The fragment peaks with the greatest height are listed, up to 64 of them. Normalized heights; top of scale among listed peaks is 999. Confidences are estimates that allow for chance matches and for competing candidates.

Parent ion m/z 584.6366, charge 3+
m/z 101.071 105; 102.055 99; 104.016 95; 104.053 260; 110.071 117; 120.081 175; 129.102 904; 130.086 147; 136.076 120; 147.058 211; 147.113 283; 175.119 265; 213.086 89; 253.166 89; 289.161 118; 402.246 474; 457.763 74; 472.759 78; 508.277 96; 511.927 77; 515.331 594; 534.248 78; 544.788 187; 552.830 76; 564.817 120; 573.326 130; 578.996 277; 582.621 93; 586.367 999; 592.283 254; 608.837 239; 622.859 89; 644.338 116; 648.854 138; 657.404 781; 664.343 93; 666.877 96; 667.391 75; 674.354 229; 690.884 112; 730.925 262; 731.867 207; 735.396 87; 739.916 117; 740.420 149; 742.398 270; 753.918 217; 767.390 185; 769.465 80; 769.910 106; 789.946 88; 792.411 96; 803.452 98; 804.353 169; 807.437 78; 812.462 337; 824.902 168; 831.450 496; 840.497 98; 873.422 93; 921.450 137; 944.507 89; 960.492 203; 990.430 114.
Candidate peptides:
#1 KKEFMQEC[+71.0371]AALLNR	0.90
PTMs: propionamide on C8
Elemental formula: C75H126N22O22S2
Precursor error: +1.2 ppm
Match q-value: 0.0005
Taxon: Akkermansia muciniphila
Neutral mass: 1750.888 Da
Residues whose order the peaks leave open: E3-M5
Labelled peaks: 101.071: Q immonium; 102.055: E immonium; 104.053: M immonium; 120.081: F immonium; 129.102: b2(2+); 175.119: y1; 289.161: y2; 402.246: y3; 515.331: y4; 586.367: y5; 657.404: y6; 664.343: b5; 792.411: b6; 831.450: y7; 921.450: b7; 960.492: y8

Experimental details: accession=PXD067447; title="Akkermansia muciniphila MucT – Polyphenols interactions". Sampled organism(s): Akkermansia muciniphila ATCC BAA-835. Recorded for this sample: strain: MucT (ATCC BAA-835); material: cells; medium: basal medium; treatment: vehicle control; time: 21 h. Proteins were digested with trypsin. The measurements used Orbitrap Exploris 480 as the mass spectrometer and HCD for fragmentation.